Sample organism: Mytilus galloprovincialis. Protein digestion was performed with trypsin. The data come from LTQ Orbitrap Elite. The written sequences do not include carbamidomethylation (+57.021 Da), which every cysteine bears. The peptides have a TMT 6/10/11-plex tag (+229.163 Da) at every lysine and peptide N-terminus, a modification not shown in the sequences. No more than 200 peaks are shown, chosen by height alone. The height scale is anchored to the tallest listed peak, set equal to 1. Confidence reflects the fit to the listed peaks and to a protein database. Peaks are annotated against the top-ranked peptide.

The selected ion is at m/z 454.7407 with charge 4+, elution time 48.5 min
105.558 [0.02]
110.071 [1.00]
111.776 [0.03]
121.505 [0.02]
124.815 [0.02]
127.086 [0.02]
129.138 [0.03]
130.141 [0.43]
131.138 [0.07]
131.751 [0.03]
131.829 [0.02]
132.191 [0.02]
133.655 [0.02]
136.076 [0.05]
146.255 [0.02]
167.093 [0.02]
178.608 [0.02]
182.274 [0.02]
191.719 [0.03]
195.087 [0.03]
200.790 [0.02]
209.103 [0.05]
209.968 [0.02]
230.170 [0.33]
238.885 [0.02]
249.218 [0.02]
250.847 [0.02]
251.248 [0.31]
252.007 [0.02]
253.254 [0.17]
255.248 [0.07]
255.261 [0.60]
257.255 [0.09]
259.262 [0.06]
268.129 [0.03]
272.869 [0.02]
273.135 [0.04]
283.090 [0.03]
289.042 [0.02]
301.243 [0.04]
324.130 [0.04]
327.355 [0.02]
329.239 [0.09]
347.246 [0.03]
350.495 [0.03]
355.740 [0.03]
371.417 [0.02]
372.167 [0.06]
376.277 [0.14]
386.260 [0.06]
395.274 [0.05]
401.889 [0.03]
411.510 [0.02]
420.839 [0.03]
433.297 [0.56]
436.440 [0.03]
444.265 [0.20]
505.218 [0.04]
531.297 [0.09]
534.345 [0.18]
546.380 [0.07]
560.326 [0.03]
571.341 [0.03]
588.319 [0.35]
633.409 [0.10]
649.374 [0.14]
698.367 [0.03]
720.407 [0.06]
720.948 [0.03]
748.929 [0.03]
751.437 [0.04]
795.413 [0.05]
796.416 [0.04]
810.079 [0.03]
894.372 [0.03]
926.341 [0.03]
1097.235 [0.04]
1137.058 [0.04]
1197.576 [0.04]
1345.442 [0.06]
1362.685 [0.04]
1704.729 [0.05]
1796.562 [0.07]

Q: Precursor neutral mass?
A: The expression (m/z − 1.00728) × 4 evaluates to 1814.934 Da.

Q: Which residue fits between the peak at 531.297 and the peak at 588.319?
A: The residue mass of glycine (G) is 57.021, which matches the gap of 57.022.

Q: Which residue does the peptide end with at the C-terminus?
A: Lysine (K)

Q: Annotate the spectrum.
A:
110.071	immonium H
129.138	reporter ion
130.141	reporter ion
131.138	reporter ion
136.076	immonium Y
167.093	internal-GH-CO
195.087	internal-GH
209.103	internal-HA
230.170	cleaved tag
301.243	a1
324.130	internal-HAD
329.239	b1
372.167	internal-HAY
376.277	y1
433.297	y2
444.265	b2
531.297	b3
534.345	y3
560.326	a4
588.319	b4
649.374	y4
720.407	y5

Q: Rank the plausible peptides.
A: VN(deam)SGHAYHADTGK 99%

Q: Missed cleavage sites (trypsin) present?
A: No site was missed.

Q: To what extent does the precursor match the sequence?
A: Since the calculated m/z is 454.7402, the error works out to +1.1 ppm.